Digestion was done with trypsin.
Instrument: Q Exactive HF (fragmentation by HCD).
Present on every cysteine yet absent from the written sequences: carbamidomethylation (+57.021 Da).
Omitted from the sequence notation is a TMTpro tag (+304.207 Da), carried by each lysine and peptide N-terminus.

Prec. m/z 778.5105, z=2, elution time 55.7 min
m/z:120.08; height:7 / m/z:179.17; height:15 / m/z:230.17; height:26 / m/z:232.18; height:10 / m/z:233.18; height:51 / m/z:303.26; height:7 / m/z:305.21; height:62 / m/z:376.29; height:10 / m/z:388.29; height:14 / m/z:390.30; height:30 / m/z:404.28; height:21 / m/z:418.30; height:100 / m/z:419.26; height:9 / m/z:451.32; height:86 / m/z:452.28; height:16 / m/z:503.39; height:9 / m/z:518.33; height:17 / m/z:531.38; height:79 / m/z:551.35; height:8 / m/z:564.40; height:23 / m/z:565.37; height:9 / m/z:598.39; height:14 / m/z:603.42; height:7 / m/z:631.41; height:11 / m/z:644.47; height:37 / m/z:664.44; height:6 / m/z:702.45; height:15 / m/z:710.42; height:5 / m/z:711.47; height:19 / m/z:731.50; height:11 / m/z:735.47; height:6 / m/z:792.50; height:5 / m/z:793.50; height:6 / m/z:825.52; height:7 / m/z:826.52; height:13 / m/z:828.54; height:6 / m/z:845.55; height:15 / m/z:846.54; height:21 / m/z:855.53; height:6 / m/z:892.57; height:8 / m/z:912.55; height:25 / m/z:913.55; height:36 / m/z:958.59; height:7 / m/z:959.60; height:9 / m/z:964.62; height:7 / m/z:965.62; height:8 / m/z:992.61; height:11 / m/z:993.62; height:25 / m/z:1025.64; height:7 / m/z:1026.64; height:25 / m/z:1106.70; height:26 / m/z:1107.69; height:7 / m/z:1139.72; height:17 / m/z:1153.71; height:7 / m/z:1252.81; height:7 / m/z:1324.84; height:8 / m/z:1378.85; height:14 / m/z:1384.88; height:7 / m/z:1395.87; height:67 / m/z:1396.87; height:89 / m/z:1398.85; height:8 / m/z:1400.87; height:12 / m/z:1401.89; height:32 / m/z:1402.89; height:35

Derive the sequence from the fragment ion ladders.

The precursor, m/z 778.5105 with charge state 2+, has neutral mass 1555.006 Da.

In the y series, reading runs from the C-terminus and begins at water plus a proton (19.018):
y1 451.32: +432.30 = K(+304.21)
y2 564.40: +113.08 = L/I
y3 711.47: +147.07 = F
y4 825.52: +114.05 = N
y5 912.55: +87.03 = S
y6 1025.64: +113.09 = L/I
Step from the last y ion to MH+: 530.37 = maybe L/I + L/I, after taking off the terminal +304.21

b series, reading in from the N-terminus, initial value a proton (1.007):
b1 418.30: +417.29 = L/I with the terminal +304.21
b2 531.38: +113.08 = L/I
b3 644.47: +113.09 = L/I
b4 731.50: +87.03 = S
b5 845.55: +114.05 = N
b6 992.61: +147.06 = F
Mass difference, last b ion to MH+ minus H2O: 545.39 = a gap that may be K(+304.21) + L/I (this step gives no order)

Sequence matched: LIISNFLK (theoretical mass 1554.999 Da). These steps cannot tell L from I.

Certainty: 99%
Matched peaks: 451.32 (y1 +K); 564.40 (y2 +L); 711.47 (y3 +F); 825.52 (y4 +N); 912.55 (y5 +S); 1025.64 (y6 +I); 418.30 (b1 +L); 531.38 (b2 +I); 644.47 (b3 +I); 731.50 (b4 +S); 845.55 (b5 +N); 992.61 (b6 +F); 390.30 (a1); 503.39 (a2); 964.62 (a6); 120.08 (imm. F); 305.21 (whole tag)